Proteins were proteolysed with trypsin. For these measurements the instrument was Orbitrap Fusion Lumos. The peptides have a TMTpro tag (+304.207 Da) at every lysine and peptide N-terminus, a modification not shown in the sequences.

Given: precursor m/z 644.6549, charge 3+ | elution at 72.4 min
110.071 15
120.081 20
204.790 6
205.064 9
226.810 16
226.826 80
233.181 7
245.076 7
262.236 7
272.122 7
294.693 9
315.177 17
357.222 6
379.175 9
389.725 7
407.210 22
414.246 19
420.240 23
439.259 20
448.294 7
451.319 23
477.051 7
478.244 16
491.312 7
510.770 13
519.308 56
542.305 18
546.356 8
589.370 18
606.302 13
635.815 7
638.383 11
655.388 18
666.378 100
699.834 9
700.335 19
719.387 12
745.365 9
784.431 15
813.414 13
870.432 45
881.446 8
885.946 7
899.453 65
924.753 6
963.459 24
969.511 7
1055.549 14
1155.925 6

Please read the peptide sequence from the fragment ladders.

A precursor at m/z 644.6549 with charge 3+ means a neutral mass of 1930.943 Da.

y-ion series, C-terminus onward, starting at 19.018 (water plus a proton):
y ion 379.175: +360.157 = a stretch that the mass alone does not identify
y ion 478.244: +99.069 = V
y ion 606.302: +128.058 = Q
y ion 719.387: +113.085 = L/I
y ion 963.459: +244.072 = perhaps D + E, or M(+15.99) + P (order unknown)
Remaining mass between the last y ion and MH+: 968.49 = a stretch that the mass alone does not identify

b series read N-terminus first; origin at a proton (1.007):
b1 420.240: +419.233 = D with the terminal +304.21
b2 519.308: +99.068 = V
b3 666.378: +147.070 = F
b4 813.414: +147.036 = M(+15.99)
b5 870.432: +57.018 = G
b6 969.511: +99.079 = V

Together the steps give DVFM(ox)GV(244.072 Da)LQV(360.157 Da), with each open stretch written as its mass. L stands for leucine or isoleucine, which have the same mass.

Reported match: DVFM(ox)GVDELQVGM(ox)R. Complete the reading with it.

Gap 244.072 -> DE (244.070)
Gap 360.157 -> GM(ox)R (360.158)
The peptide's calculated mass is 1930.945 Da.

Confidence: 99%
Peak identities:
| m/z | ion |
|---|---|
| 120.08 | imm(F) |
| 205.06 | int. M(ox)G |
| 245.08 | int. DE |
| 272.12 | int. GVD |
| 315.18 | y3-CH4SO |
| 379.18 | y3 |
| 414.25 | y4-CH4SO |
| 420.24 | b1 |
| 478.24 | y4 |
| 491.31 | a2 |
| 519.31 | b2 |
| 542.31 | y5-CH4SO |
| 606.30 | y5 |
| 638.38 | a3 |
| 655.39 | y6-CH4SO |
| 666.38 | b3 |
| 719.39 | y6 |
| 784.43 | y7-CH4SO |
| 813.41 | b4 |
| 870.43 | b5 |
| 899.45 | y8-CH4SO |
| 963.46 | y8 |
| 969.51 | b6 |
| 1055.55 | y10-CH4SO |